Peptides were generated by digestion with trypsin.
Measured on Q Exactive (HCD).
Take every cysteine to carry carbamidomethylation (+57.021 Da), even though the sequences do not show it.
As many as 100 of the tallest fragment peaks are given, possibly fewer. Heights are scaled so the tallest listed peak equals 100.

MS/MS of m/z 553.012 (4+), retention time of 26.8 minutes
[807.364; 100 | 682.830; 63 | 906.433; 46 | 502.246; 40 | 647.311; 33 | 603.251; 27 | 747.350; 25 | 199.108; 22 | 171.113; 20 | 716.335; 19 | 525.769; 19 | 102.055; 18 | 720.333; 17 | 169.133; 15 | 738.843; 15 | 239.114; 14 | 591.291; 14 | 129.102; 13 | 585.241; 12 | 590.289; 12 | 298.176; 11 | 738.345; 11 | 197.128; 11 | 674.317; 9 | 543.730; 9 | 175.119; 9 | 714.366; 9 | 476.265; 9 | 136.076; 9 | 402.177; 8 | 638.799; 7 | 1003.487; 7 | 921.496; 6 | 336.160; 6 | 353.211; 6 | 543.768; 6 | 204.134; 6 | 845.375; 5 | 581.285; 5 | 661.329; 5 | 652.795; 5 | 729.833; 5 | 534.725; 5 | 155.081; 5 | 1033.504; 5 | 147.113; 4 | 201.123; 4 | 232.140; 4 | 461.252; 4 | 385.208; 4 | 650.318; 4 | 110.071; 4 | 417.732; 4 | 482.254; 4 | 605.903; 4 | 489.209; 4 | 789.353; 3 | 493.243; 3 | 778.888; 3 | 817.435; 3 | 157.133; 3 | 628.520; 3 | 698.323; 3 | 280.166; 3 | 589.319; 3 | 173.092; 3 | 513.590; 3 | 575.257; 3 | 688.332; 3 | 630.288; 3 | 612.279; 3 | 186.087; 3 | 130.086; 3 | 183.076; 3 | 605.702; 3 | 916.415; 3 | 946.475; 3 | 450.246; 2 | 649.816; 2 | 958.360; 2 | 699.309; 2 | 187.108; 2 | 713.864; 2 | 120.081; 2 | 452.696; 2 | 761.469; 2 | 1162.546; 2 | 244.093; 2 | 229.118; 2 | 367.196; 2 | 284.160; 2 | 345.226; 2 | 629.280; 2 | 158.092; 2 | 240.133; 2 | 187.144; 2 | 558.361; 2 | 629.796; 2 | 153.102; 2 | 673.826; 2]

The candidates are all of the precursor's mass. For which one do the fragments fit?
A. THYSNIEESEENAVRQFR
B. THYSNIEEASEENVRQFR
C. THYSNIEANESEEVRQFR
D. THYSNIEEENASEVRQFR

C

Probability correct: 99%
Peak labels:
  102.06 imm(E)
  110.07 imm(H)
  120.08 imm(F)
  136.08 imm(Y)
  158.09 y1-NH3
  175.12 y1
  186.09 int. AN
  201.12 int. EV-CO
  229.12 int. EV
  239.11 b2
  244.09 int. NE
  353.21 y5 2+
  402.18 b3
  417.73 y6 2+
  450.25 y3
  482.25 y7 2+
  489.21 b4
  525.77 y8 2+
  575.26 a5
  581.29 y9-H2O 2+
  585.24 b5-H2O
  589.32 y4-NH3
  590.29 y9 2+
  603.25 b5
  638.80 y10-NH3 2+
  647.31 y10 2+
  673.83 y11-H2O 2+
  674.32 y11-NH3 2+
  682.83 y11 2+
  698.32 b6-H2O
  699.31 b6-NH3
  716.34 b6
  738.35 y12-H2O 2+
  738.84 y12-NH3 2+
  747.35 y12 2+
  817.44 y6-NH3
  845.38 b7
  916.42 b8
  946.48 y7-NH3
  1033.50 y8-NH3
  1162.55 y9-NH3